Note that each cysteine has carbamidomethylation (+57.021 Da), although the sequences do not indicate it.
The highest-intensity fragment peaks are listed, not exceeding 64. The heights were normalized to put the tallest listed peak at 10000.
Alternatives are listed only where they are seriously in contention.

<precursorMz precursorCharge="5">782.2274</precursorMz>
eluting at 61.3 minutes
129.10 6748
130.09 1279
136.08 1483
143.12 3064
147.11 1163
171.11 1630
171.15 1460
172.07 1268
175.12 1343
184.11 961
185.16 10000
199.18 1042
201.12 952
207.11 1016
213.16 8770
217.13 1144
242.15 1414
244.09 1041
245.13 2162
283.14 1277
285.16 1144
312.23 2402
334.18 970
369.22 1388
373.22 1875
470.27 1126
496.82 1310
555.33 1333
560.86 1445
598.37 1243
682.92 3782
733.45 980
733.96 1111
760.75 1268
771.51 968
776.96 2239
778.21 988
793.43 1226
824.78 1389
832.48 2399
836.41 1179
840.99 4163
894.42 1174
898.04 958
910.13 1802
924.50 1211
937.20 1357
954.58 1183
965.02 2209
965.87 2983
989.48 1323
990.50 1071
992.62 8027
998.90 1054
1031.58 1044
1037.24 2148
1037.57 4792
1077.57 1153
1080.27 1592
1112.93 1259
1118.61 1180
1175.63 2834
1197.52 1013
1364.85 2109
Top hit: IVVAGNNEDVSFSRPADLDLIQSTPFKPLALKTPPR isolated at M+1
How sure: 0.55
Other candidates: IVVAGN(deam)NEDVSFSRPADLDLIQSTPFKPLALKTPPR [0.10]; IVVAGNN(deam)EDVSFSRPADLDLIQSTPFKPLALKTPPR [0.10]; IVVAGNNEDVSFSRPADLDLIQ(deam)STPFKPLALKTPPR [0.05]
Taxon: Homo sapiens
Precursor neutral mass: 3906.101 Da (M+1 peak)
Fragment annotation for the leading candidate: 143.12: internal VA-CO, 171.11: internal VA, 172.07: internal GN, 175.12: y1, 185.16: a2, 213.16: b2, 217.13: internal PF-CO, 242.15: internal IQ, 244.09: internal NE, 245.13: internal PF, 312.23: b3, 334.18: internal VSF, 369.22: y3, 373.22: internal PFK, 470.27: y4, 496.82: y9++, 560.86: y10++, 598.37: y5, 682.92: y12++, 733.45: y13++, 733.96: y13++ isotope, 776.96: y14++, 832.48: y15-NH3++, 840.99: y15++, 894.42: b9-H2O, 965.87: y26+++, 992.62: y9, 998.90: y27+++, 1037.24: y28+++, 1037.57: y28+++ isotope, 1364.85: y12

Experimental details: The material is from Homo sapiens. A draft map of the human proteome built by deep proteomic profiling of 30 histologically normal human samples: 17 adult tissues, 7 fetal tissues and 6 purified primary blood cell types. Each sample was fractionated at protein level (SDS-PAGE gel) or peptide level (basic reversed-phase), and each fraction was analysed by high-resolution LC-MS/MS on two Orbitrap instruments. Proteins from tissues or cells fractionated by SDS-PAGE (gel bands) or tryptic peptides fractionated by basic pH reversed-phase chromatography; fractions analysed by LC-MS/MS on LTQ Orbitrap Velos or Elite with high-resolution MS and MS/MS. Experimental condition: clinical group: histologically normal; time: fetal; material: ovary; extract: basic reversed-phase peptide fractionation; method: basic reversed-phase fractionation, LTQ Orbitrap Elite; fraction: 02. Digest: trypsin. The method of fragmentation was HCD.